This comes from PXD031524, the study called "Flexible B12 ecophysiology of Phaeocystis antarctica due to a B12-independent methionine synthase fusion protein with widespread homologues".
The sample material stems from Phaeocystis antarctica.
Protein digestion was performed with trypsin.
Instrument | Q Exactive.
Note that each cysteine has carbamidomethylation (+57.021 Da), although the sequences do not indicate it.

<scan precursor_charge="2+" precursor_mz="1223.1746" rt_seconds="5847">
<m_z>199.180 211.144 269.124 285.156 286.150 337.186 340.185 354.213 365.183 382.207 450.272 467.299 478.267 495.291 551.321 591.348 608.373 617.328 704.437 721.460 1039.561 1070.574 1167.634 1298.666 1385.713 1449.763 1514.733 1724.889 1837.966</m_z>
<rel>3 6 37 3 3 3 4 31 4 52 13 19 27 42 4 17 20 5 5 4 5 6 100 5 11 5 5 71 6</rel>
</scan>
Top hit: LIPGNILPLESMPPGTVVNQVEK
Estimated confidence: 0.90
Mods: none
Elemental formula: C110H185N27O33S
Theoretical neutral mass: 2444.3349 Da
Explained intensity: 88%
Cleavages seen: 9 of 22
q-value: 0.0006
Protein: Ribosomal protein L2 C-terminal domain-containing protein (PANT1444_LOCUS7450, A0A7S0EFU0)
Position in protein: 103-125
Measured neutral mass: 2444.335 Da
Residues the ladder does not order: L1-N5, P8-L9, P14-V18, N19-K23
Fragment assignments: 1167.63 [y_11] | 1724.89 [y_16] | 382.21 [int. IPGN] | 495.29 [b_5] | 269.12 [int. PGN] | 478.27 [b_5-NH3] | 608.37 [b_6] | 467.30 [a_5] | 591.35 [b_6-NH3] | 1385.71 [y_13] | 1070.57 [y_10] | 211.14 [int. IP] | 1837.97 [y_17] | 1298.67 [y_12] | 1514.73 [y_14] | 704.44 [b_7-NH3] | 617.33 [y_5] | 721.46 [b_7] | 551.32 [int. PPGTVV] | 340.19 [int. PLE] | 199.18 [a_2] | 285.16 [int. GNI]